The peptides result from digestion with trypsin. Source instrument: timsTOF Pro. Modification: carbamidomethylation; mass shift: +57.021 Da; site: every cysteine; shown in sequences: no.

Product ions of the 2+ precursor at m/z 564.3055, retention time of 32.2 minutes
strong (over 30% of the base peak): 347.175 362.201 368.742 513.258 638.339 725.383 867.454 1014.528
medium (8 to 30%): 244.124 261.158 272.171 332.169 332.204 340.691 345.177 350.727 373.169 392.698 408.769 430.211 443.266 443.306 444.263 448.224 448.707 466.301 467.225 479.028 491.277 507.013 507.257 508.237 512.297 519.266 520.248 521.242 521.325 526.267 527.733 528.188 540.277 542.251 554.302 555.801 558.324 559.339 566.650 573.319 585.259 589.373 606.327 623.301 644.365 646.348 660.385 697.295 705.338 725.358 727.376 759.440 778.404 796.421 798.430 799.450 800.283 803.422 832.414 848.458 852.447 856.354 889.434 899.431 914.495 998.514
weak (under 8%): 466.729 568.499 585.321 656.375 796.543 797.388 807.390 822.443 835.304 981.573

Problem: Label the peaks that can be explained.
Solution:
* 362.201 = y_3 +TNK
* 638.339 = y_5 +LY
* 725.383 = y_6 +S
* 796.421 = y_7 +A
* 1014.528 = y_9 +FA
* 261.158 = b_2 +LF
* 867.454 = b_8
* 244.124 = y_2-17
* 345.177 = y_3-17
* 507.257 = y_4-18
* 508.237 = y_4-17
* 778.404 = y_7-18
* 555.801 = parent-17^2+

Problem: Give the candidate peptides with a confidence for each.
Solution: LFAASLYTNK, probability 99%

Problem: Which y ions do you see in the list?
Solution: y3, y5, y6, y7 and y9.

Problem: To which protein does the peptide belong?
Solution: TonB-dependent receptor (CCNA_00210, A0A0H3C4Q2), residues 612 to 621.

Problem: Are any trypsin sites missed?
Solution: Zero missed sites.